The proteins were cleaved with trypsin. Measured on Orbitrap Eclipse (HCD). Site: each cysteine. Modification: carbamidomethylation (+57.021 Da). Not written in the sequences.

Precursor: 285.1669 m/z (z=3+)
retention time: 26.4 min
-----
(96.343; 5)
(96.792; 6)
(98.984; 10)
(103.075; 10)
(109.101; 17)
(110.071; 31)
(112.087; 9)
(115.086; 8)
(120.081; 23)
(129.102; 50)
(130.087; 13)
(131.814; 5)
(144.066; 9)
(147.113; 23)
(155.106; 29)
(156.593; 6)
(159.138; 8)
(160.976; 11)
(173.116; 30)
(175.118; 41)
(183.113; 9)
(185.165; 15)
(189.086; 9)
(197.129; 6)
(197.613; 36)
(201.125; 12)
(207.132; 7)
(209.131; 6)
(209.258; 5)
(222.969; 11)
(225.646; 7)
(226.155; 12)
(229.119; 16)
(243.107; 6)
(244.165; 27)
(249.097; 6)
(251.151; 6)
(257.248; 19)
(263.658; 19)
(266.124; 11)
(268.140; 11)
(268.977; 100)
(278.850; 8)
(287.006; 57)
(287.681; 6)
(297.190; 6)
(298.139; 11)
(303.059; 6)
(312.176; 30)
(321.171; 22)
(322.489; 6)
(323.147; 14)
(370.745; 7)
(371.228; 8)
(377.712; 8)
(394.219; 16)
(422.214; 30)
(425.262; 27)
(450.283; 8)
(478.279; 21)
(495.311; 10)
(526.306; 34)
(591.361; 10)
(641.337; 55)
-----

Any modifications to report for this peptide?
No, none.

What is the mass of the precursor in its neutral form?
852.479 Da, the result of (m/z minus 1.00728) times 3.

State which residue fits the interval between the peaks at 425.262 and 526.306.
Peak-to-peak difference 101.044; matches threonine (T), residue mass 101.048.

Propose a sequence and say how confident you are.
VIDTLHR
Confidence in the match: confident
Alternatives: none close

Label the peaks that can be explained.
immonium H 110.071; immonium R-NH3 112.087; y2++ 156.593; y1+ 175.118; a2+ 185.165; y4++ 263.658; y2+ 312.176; y5++ 321.171; y6++ 377.712; y3+ 425.262; y4+ 526.306; y5+ 641.337

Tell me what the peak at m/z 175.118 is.
The peak at m/z 175.118 comes from y1+, that is, the last residue (R), charge 1+.

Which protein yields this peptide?
Sugar phosphate phosphatase (Armt1, G3GU16), residues 32 to 38.